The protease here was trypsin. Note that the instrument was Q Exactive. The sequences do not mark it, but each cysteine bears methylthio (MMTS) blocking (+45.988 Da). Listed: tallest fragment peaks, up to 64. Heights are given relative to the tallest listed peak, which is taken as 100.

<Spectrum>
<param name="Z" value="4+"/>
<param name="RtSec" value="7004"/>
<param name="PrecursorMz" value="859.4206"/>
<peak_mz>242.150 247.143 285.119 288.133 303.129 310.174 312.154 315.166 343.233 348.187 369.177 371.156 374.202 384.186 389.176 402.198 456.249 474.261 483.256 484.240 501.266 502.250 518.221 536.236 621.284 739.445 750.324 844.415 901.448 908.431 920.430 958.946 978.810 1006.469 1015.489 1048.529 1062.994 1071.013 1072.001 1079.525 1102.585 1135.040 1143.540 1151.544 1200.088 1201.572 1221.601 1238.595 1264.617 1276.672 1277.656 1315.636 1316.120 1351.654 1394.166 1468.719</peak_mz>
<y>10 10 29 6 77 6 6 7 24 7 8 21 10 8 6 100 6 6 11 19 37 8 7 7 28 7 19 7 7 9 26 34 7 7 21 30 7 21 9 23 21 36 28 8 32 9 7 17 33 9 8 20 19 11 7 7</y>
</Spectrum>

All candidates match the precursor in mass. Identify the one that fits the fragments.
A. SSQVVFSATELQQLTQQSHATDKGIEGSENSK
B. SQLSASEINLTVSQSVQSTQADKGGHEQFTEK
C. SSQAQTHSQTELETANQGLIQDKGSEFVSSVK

A (SSQVVFSATELQQLTQQSHATDKGIEGSENSK). Matched b and y ions: 18 for A, 0 for B and 3 for C.

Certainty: 0.99
Assigned peaks:
m/z 242.15: internal LQ
m/z 247.14: internal VF
m/z 285.12: b3-H2O
m/z 303.13: b3
m/z 315.17: internal SQV
m/z 348.19: y3
m/z 374.20: a4
m/z 384.19: b4-H2O
m/z 402.20: b4
m/z 483.26: b5-H2O
m/z 484.24: b5-NH3
m/z 501.27: b5
m/z 621.28: y6
m/z 750.32: y7
m/z 908.43: y17²⁺
m/z 920.43: y9
m/z 958.95: y18²⁺
m/z 978.81: y27³⁺
m/z 1006.47: y19-H2O²⁺
m/z 1015.49: y19²⁺
m/z 1048.53: y10
m/z 1071.01: y20-NH3²⁺
m/z 1079.53: y20²⁺
m/z 1135.04: y21-NH3²⁺
m/z 1143.54: y21²⁺
m/z 1200.09: y22²⁺
m/z 1264.62: y12
m/z 1277.66: b12
m/z 1394.17: y26²⁺